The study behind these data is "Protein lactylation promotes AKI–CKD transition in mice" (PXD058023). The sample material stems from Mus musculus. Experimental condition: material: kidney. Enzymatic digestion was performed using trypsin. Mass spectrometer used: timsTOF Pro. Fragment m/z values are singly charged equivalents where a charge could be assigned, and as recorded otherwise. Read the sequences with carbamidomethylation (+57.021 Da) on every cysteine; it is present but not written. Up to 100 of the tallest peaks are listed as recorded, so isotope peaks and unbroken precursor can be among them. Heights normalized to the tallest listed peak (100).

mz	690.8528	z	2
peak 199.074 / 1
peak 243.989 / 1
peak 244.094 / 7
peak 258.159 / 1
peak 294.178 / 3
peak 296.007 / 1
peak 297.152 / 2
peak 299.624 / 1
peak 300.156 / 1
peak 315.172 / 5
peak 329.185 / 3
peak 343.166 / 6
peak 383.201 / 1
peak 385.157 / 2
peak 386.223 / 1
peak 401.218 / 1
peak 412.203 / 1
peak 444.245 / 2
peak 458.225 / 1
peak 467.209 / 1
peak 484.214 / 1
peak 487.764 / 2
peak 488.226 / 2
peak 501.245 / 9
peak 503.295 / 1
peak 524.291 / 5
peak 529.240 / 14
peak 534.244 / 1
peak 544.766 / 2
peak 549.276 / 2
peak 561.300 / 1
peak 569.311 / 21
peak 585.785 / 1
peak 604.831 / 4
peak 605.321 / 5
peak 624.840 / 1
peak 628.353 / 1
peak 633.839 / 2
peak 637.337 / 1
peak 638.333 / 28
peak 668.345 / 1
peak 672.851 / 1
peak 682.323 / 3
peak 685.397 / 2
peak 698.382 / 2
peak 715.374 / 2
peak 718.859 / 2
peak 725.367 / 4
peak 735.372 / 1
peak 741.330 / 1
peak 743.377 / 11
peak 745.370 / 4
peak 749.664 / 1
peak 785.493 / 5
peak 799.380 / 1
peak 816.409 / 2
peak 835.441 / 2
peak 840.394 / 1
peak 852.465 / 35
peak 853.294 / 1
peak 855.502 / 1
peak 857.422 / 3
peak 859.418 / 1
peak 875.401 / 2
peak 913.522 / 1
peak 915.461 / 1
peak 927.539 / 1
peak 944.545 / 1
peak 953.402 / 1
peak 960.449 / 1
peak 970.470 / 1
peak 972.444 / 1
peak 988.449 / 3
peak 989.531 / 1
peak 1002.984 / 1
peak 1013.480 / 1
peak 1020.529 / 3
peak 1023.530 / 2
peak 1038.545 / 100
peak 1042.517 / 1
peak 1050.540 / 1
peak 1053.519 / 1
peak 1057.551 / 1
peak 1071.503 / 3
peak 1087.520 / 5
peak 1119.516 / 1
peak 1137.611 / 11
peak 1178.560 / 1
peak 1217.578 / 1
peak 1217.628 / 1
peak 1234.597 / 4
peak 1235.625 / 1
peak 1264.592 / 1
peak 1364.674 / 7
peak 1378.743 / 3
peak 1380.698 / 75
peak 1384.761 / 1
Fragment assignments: 294.18 (y2), 524.29 (y4), 638.33 (y5), 852.47 (y6), 1038.55 (y7), 1137.61 (y8), 569.31 (y8++), 604.83 (y9++), 244.09 (b3), 343.17 (b4), 529.24 (b5), 743.38 (b6), 857.42 (b7), 988.45 (b8), 1087.52 (b9), 1234.60 (b10), 835.44 (y6-NH3), 725.37 (b6-H2O), 840.39 (b7-NH3), 1217.58 (b10-NH3), 501.25 (a5), 715.37 (a6), 1380.70 (precursor), 329.19 (int. K(hib)N), 401.22 (int. WK(hib))
Peptide: DGAVWK(hib)NMVFK
Reliability: 90%
Modifications: hydroxyisobutyrylation on K6 | Calculated monoisotopic mass: 1379.6908 Da | Explained intensity: 76% | Cleavages seen: 9 of 10 | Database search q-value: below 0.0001 | Protein: NADH dehydrogenase [ubiquinone] 1 beta subcomplex subunit 6 (Ndufb6, Q3UIU2) | Protein positions: 53-63 | Taxon: Mus musculus